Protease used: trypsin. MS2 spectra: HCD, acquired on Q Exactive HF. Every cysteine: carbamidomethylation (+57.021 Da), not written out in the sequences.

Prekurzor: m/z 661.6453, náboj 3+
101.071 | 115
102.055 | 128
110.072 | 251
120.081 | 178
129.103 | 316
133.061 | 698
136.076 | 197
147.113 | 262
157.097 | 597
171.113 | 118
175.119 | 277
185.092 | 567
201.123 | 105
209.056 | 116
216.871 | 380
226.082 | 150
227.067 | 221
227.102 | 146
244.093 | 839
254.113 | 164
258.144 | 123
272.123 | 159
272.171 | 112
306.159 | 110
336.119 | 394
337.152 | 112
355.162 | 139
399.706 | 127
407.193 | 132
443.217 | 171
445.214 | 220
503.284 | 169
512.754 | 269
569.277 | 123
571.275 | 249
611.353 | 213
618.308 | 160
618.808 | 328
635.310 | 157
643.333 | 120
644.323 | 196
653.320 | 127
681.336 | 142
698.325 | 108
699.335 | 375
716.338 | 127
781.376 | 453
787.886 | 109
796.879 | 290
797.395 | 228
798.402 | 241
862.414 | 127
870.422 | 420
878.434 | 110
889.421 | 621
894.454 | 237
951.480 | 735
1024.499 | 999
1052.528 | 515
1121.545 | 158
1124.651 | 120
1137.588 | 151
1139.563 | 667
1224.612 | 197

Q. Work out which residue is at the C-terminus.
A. R, arginine.

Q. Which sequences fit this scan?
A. DQFGSSHSLPEVQQHMR (0.99)

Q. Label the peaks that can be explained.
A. 1024.499 y8, 244.093 b2, 781.376 y6-NH3, 870.422 y15 2+, 699.335 y5, 796.879 y14 2+, 175.119 y1, 512.754 y8 2+, 110.072 imm H, 571.275 y4, 798.402 y6, 227.067 b2-NH3, 1224.612 y10, 120.081 imm F, 443.217 y3, 1137.588 y9, 226.082 b2-H2O, 681.336 y11 2+, 102.055 imm E, 399.706 y6 2+, 716.338 y12-NH3 2+, 101.071 imm Q, 306.159 y2, 787.886 y14-H2O 2+
Probably co-isolated: SPSTGLYDNLEK (2+, m/z 662.33): 147.113 y1, 185.092 b2, 272.123 b3, 503.284 y4, 618.308 y5, 894.454 y7, 951.480 y8, 1052.528 y9, 1139.563 y10